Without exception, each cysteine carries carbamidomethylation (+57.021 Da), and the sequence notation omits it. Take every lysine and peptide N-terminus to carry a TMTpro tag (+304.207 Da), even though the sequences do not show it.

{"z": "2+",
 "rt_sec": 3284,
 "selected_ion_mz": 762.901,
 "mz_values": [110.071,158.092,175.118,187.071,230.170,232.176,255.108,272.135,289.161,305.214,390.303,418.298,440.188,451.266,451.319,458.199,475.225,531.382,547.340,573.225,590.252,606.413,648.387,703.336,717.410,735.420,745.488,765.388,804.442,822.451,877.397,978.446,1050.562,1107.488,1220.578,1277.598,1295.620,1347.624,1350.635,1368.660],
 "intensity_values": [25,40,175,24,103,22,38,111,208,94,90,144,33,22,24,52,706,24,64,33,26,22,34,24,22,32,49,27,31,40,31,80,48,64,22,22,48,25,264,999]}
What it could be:
1. IETSSLDGENR (prob. 0.90)
Formula: C56[13C]7H106N16[15N]2O25
Monoisotopic mass: 1523.7752 Da
Cleavages seen: 9 of 10
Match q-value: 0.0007
Neutral mass: 1523.787 Da
Order taken from the database: G8-E9
Peak labels:
| m/z | ion |
|---|---|
| 175.118 | y1 |
| 289.161 | y2 |
| 475.225 | y4 |
| 590.252 | y5 |
| 703.336 | y6 |
| 877.397 | y8 |
| 978.446 | y9 |
| 1107.488 | y10 |
| 418.298 | b1 |
| 547.340 | b2 |
| 648.387 | b3 |
| 735.420 | b4 |
| 822.451 | b5 |
| 1050.562 | b7 |
| 158.092 | y1-NH3 |
| 272.135 | y2-NH3 |
| 458.199 | y4-NH3 |
| 573.225 | y5-NH3 |
| 717.410 | b4-H2O |
| 804.442 | b5-H2O |
| 390.303 | a1 |
| 187.071 | internal GE |
| 305.214 | intact tag |

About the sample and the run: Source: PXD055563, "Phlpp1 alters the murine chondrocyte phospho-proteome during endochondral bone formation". Sample source (organism): Mus musculus. Protein cleavage by trypsin. MS/MS acquired on Orbitrap Fusion Lumos.